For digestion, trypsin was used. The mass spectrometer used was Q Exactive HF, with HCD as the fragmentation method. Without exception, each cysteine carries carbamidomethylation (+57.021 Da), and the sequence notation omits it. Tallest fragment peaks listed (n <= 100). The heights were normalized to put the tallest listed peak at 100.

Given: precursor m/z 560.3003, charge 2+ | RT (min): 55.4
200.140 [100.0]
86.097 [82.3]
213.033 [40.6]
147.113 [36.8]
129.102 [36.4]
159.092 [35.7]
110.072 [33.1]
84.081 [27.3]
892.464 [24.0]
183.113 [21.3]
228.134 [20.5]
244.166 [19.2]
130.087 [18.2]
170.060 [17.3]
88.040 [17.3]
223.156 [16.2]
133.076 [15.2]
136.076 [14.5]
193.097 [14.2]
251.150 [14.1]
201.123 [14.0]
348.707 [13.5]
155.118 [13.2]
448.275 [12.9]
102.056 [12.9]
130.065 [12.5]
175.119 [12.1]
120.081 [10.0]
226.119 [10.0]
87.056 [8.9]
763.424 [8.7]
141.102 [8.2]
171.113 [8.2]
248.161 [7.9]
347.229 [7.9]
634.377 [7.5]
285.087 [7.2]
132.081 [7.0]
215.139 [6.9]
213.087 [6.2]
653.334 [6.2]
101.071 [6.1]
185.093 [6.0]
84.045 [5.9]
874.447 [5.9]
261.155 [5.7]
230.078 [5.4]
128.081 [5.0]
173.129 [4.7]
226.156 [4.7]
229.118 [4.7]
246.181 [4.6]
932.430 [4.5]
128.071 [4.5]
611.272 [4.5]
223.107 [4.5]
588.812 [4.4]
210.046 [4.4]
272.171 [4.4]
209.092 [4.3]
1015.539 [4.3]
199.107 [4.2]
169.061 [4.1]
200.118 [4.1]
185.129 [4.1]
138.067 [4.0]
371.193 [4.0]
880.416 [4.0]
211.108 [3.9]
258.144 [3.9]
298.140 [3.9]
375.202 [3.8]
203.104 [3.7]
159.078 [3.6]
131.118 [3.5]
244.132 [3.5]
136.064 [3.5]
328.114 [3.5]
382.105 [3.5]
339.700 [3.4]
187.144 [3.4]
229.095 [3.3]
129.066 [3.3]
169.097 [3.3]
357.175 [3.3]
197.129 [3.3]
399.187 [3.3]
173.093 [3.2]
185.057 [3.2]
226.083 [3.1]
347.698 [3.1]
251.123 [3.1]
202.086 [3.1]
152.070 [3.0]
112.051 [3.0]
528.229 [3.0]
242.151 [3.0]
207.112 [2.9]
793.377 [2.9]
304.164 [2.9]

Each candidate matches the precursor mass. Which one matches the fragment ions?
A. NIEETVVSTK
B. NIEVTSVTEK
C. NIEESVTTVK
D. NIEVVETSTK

Answer: C
Matched b and y ions stand at 7 for A, 5 for B, 9 for C and 6 for D.

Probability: 99%
Peak assignments:
| m/z | ion |
|---|---|
| 84.05 | imm. E-H2O |
| 84.08 | imm. K-NH3 |
| 86.10 | imm. L/I |
| 87.06 | a1 |
| 102.06 | imm. E |
| 129.10 | y1-H2O |
| 130.09 | y1-NH3 |
| 147.11 | y1 |
| 200.14 | a2 |
| 211.11 | b2-NH3 |
| 228.13 | b2 |
| 246.18 | y2 |
| 347.23 | y3 |
| 357.18 | b3 |
| 448.28 | y4 |
| 634.38 | y6 |
| 763.42 | y7 |
| 874.45 | y8-H2O |
| 892.46 | y8 |